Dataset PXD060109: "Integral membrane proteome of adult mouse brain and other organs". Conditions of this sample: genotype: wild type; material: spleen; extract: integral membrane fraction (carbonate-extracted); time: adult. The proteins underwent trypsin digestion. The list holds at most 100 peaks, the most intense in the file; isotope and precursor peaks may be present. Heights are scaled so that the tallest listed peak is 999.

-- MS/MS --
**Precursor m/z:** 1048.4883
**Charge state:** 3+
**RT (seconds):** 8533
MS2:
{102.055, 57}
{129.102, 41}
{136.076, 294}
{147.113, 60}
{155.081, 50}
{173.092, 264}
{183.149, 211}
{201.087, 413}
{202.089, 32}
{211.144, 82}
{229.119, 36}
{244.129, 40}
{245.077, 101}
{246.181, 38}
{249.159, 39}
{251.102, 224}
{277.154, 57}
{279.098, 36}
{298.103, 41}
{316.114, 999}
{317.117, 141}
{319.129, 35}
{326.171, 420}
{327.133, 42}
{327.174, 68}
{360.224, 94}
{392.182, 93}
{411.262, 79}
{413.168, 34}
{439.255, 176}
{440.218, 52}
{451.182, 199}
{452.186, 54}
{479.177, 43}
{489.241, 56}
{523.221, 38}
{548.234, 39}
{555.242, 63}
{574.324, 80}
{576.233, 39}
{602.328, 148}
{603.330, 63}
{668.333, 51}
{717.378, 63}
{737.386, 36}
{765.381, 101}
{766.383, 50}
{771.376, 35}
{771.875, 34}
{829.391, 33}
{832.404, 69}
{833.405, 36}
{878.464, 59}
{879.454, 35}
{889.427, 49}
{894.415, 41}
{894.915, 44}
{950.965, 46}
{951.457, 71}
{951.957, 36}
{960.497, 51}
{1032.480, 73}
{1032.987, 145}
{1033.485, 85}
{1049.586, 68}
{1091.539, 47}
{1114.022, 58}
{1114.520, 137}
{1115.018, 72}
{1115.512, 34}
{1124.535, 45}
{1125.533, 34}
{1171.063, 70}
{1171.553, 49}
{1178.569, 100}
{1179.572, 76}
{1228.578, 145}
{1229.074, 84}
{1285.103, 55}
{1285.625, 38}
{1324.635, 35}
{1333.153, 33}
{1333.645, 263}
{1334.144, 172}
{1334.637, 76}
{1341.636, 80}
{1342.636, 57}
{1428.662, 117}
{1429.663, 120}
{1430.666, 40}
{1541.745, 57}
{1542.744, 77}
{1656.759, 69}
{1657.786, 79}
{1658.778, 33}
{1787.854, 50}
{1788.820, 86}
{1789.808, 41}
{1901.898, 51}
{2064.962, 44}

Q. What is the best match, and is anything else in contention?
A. AEDYPIDLYYLMDLSYSMKDDLENVK
Match probability: 99%

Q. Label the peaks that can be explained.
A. b3 = 316.114; PID internal = 326.171; b2 = 201.087; immonium Y = 136.076; a2 = 173.092; SY internal = 251.102; PI-CO internal = 183.149; a4 = 451.182; PIDL internal = 439.255; y17^2 13C = 1032.987; b3 13C = 317.117; y18^2 13C = 1114.520; y12 13C = 1429.663; y12 = 1428.662; ED internal = 245.077; PIDLYY internal = 765.381; y10 = 1178.569; y3 = 360.224; DLY internal = 392.182; y17^2 13C2 = 1033.485; PI internal = 211.144; y11 = 1341.636; y13 13C = 1542.744; y10 13C = 1179.572; y17^2 = 1032.480; y18^2 13C2 = 1115.018; y14 = 1656.759; y7 = 832.404; PID internal 13C = 327.174; y6 = 717.378; DLYY internal = 555.242; y1 = 147.113; y18^2 = 1114.022; y13 = 1541.745; immonium E = 102.055; y11 13C = 1342.636; LY internal = 277.154; a4 13C = 452.186; LYY internal = 440.218; y8 = 960.497; PIDLYY internal 13C = 766.383; y9 = 1091.539; y16^2 = 950.965; y15^2 13C = 894.915; b4 = 479.177; YY internal = 327.133; b3-H2O = 298.103; y15^2 = 894.415; y1-H2O = 129.102; KD internal = 244.129; y12 13C2 = 1430.666; b5 = 576.233; LY-CO internal = 249.159; a5 = 548.234; YLMD internal = 523.221; y2 = 246.181; DY internal = 279.098; y7 13C = 833.405; ID internal = 229.119; y13^2 = 771.376; y22-NH3^2 = 1324.635; y13^2 13C = 771.875; y18^2 13C3 = 1115.512; y22^2 = 1333.153; b2 13C = 202.089

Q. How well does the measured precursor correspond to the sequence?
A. The calculated m/z is 1048.4874, so the error is +0.9 ppm.